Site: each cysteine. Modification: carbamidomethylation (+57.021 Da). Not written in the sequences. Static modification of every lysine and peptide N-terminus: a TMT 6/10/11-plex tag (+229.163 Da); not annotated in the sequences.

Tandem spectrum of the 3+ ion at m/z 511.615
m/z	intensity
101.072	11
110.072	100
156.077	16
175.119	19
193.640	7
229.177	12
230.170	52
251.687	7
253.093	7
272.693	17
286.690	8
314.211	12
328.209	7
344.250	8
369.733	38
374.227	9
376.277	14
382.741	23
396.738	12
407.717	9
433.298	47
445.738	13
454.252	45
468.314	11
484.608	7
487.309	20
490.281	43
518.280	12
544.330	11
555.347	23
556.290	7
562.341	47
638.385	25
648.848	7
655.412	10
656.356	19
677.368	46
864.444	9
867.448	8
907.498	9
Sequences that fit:
1. RVSM(ox)HDEGK | 0.99
Modified residues: oxidation on M4 | Intensity explained: 55% | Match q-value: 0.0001 | Protein: Titin (Ttn, A2ASS6) | Protein positions: 13762-13770 | Species: Mus musculus | Measured neutral mass: 1531.823 Da
Peak identities: 110.072 -> H immonium | 193.640 -> b1²⁺ | 230.170 -> tag ion | 253.093 -> int HD | 286.690 -> b3²⁺ | 376.277 -> y1 | 407.717 -> y5²⁺ | 433.298 -> y2 | 468.314 -> b2-NH3 | 490.281 -> precursor-CH4SO³⁺ | 544.330 -> y3-H2O | 555.347 -> b3-NH3 | 562.341 -> y3 | 655.412 -> b4-CH4SO | 677.368 -> y4 | 907.498 -> b6-CH4SO

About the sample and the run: The sample comes from Mus musculus. The proteins underwent trypsin digestion. Spectrometer: Q Exactive HF.